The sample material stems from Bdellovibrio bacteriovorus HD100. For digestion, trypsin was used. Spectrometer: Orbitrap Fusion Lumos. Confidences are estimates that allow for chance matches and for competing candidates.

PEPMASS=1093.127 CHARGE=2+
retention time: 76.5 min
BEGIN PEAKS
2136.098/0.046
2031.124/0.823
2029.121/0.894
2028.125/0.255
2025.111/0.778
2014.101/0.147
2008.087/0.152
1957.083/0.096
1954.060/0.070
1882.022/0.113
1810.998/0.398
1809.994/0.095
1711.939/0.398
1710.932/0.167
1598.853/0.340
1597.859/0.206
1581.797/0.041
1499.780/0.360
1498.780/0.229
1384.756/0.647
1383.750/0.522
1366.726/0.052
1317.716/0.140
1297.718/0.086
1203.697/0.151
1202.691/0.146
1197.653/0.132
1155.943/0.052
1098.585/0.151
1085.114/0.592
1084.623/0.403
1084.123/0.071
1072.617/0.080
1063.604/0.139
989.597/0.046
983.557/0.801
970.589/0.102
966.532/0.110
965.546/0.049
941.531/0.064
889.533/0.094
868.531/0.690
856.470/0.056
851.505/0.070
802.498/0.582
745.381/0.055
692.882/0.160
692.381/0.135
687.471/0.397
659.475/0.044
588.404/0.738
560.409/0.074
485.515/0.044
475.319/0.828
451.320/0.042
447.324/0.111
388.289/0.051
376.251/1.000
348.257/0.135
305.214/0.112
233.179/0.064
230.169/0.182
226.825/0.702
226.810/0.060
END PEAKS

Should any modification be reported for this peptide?
Yes. Mods: a TMTpro tag on the N-terminus and a TMTpro tag on K11.

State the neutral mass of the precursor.
The neutral mass is 2184.239 Da, from (m/z − 1.00728) × 2.

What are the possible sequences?
(tmtpro)-AVLVDSVVDDK(tmtpro)FNR
Match probability: 99%

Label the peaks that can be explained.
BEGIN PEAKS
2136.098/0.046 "?"
2031.124/0.823 "?"
2029.121/0.894 "?"
2028.125/0.255 "?"
2025.111/0.778 "?"
2014.101/0.147 "?"
2008.087/0.152 "?"
1957.083/0.096 "?"
1954.060/0.070 "?"
1882.022/0.113 "?"
1810.998/0.398 "?"
1809.994/0.095 "y13"
1711.939/0.398 "?"
1710.932/0.167 "y12"
1598.853/0.340 "y11 isotope"
1597.859/0.206 "y11"
1581.797/0.041 "?"
1499.780/0.360 "y10 isotope"
1498.780/0.229 "y10"
1384.756/0.647 "y9 isotope"
1383.750/0.522 "y9"
1366.726/0.052 "y9-NH3"
1317.716/0.140 "b10"
1297.718/0.086 "?"
1203.697/0.151 "b9 isotope"
1202.691/0.146 "b9"
1197.653/0.132 "y7"
1155.943/0.052 "?"
1098.585/0.151 "y6"
1085.114/0.592 "?"
1084.623/0.403 "?"
1084.123/0.071 "p-H2O++"
1072.617/0.080 "?"
1063.604/0.139 "?"
989.597/0.046 "?"
983.557/0.801 "y5"
970.589/0.102 "b7-H2O"
966.532/0.110 "y5-NH3"
965.546/0.049 "y5-H2O"
941.531/0.064 "?"
889.533/0.094 "b6"
868.531/0.690 "y4"
856.470/0.056 "?"
851.505/0.070 "y4-NH3"
802.498/0.582 "b5"
745.381/0.055 "?"
692.882/0.160 "y9++ isotope"
692.381/0.135 "y9++"
687.471/0.397 "b4"
659.475/0.044 "a4"
588.404/0.738 "b3"
560.409/0.074 "a3"
485.515/0.044 "?"
475.319/0.828 "b2"
451.320/0.042 "?"
447.324/0.111 "a2"
388.289/0.051 "?"
376.251/1.000 "b1"
348.257/0.135 "a1"
305.214/0.112 "cleaved tag"
233.179/0.064 "?"
230.169/0.182 "?"
226.825/0.702 "?"
226.810/0.060 "?"
END PEAKS

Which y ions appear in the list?
y4, y5, y6, y7, y9, y10, y11, y12 and y13.